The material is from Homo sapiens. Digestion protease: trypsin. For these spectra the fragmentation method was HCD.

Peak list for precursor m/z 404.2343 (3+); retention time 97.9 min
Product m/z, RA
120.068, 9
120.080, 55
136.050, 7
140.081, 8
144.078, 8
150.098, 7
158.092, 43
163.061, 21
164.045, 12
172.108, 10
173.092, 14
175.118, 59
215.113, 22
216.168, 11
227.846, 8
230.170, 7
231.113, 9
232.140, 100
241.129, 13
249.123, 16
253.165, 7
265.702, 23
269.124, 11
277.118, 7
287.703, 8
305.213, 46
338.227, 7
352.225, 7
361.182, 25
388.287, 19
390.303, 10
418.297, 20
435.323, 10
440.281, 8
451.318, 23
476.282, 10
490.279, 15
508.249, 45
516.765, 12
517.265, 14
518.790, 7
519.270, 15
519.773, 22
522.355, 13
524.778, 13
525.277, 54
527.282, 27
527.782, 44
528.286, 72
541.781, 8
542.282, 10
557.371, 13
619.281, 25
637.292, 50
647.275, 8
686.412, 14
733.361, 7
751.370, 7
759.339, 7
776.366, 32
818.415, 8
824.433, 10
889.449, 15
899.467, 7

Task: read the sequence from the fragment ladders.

The neutral mass is 1209.681 Da for the 3+ precursor at m/z 404.2343.

y ladder (C-terminus first), start = water + proton (19.018):
y1 175.118: +156.100 = R
y2 232.140: +57.022 = G
y3 361.182: +129.042 = E
y4 508.249: +147.067 = F
y5 637.292: +129.043 = E
Last y -> MH+ (whole peptide): 573.40 = tentatively L/I + R, after taking off the terminal +304.21, order unknown

Result: [573.40 Da]EFEGR, incomplete where a mass is shown.

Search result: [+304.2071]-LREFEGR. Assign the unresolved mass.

573.40 Da is [+304.2071]-LR, whose residues add up to 573.392.
Calculated mass 1209.679 Da; observed 1209.681 Da.

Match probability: 99%
Interpreted peaks:
  175.12 y1
  232.14 y2
  361.18 y3
  508.25 y4
  637.29 y5
  418.30 b1
  287.70 b2 2+
  352.23 b3 2+
  490.28 b5 2+
  518.79 b6 2+
  158.09 y1-NH3
  215.11 y2-NH3
  619.28 y5-H2O
  776.37 y6-NH3
  557.37 b2-NH3
  686.41 b3-NH3
  390.30 a1
  249.12 internal EF-CO
  277.12 internal EF
  120.08 imm(F)
  305.21 tag ion